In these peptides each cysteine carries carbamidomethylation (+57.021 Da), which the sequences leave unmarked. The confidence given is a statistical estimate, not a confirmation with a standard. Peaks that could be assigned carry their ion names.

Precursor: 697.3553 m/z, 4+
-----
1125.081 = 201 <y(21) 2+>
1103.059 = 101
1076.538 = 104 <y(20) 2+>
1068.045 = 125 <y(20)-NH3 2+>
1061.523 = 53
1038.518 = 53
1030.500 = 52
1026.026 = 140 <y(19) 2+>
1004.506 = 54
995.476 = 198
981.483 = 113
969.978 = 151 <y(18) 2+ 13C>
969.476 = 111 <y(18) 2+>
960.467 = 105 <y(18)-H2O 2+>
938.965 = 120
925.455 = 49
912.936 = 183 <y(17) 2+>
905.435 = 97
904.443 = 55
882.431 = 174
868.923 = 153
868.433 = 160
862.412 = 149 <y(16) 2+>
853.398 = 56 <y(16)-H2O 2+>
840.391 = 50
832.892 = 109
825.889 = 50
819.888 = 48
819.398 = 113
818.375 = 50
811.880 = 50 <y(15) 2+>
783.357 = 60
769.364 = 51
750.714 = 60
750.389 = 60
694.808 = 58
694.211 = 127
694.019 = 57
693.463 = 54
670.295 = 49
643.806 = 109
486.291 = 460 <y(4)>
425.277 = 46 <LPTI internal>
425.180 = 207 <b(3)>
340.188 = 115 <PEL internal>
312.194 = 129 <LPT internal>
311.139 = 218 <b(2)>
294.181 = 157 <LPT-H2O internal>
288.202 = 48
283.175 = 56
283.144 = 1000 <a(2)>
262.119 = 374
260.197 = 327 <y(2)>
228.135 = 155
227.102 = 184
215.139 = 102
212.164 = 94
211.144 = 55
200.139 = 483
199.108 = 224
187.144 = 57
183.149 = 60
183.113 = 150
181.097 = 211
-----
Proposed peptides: {"YFNLPTILTTSFETGPNGPLVPELK plus a calcium ion in place of two protons (+37.947 Da), site not determined": "40%", "something else": "60%"}

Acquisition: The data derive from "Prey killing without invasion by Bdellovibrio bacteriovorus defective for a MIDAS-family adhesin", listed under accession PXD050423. Recorded for this sample: organism: Escherichia coli prey with Bdellovibrio bacteriovorus predator; strain: B. bacteriovorus HD100 Δbd0875 on E. coli S17-1; material: empty bdelloplasts enriched by Percoll gradient; genotype: predator deletion of bd0875 (MIDAS adhesin). The sample was digested using trypsin. The measurements used Q Exactive as the mass spectrometer and HCD for fragmentation.